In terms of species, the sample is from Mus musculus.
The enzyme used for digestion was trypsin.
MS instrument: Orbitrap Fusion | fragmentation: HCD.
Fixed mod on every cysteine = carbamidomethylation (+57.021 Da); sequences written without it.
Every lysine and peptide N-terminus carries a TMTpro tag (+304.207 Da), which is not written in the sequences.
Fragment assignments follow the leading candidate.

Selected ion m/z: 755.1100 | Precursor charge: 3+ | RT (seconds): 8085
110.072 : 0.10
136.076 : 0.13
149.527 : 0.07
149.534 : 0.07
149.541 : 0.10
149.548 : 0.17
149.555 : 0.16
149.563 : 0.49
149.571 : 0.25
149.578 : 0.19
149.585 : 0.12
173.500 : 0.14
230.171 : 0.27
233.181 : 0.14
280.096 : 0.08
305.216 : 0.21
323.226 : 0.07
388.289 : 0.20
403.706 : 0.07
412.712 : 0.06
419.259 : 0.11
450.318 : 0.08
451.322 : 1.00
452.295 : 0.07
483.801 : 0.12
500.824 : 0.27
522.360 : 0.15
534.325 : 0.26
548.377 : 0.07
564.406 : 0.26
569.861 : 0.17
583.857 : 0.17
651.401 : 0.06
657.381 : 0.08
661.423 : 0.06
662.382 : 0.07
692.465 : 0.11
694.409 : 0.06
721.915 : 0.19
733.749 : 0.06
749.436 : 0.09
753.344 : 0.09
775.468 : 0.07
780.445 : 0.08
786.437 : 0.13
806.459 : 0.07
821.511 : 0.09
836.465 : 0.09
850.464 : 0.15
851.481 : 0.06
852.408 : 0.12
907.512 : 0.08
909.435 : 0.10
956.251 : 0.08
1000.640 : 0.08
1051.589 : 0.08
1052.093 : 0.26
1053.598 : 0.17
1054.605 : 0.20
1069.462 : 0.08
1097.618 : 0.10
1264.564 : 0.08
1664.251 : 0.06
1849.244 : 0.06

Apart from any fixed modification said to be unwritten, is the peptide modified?
No, none to report.

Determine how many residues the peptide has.
Number of residues: 11.

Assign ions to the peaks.
451.322 -> y1 +K, 564.406 -> y2 +I, 692.465 -> y3 +Q, 821.511 -> y4 +E, 1097.618 -> y6 +FE, 419.259 -> b1 +N, 483.801 -> b3²⁺ +KD, 534.325 -> b4²⁺ +T, 583.857 -> b5²⁺ +V, 657.381 -> b6²⁺ +F, 721.915 -> b7²⁺ +E, 786.437 -> b8²⁺ +E, 850.464 -> b9²⁺ +Q, 749.436 -> p-NH3³⁺, 305.216 -> tag ion

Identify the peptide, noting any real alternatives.
NKDTVFEEQIK, firm

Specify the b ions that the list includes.
b1, b3, b4, b5, b6, b7, b8 and b9.

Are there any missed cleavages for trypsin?
1; cleavage was missed after K2.

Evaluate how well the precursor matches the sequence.
theoretical_mz=755.1087; error=+1.8 ppm.

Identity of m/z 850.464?
m/z 850.464 represents b9²⁺, namely the first 9 residues (NKDTVFEEQ), charge 2+.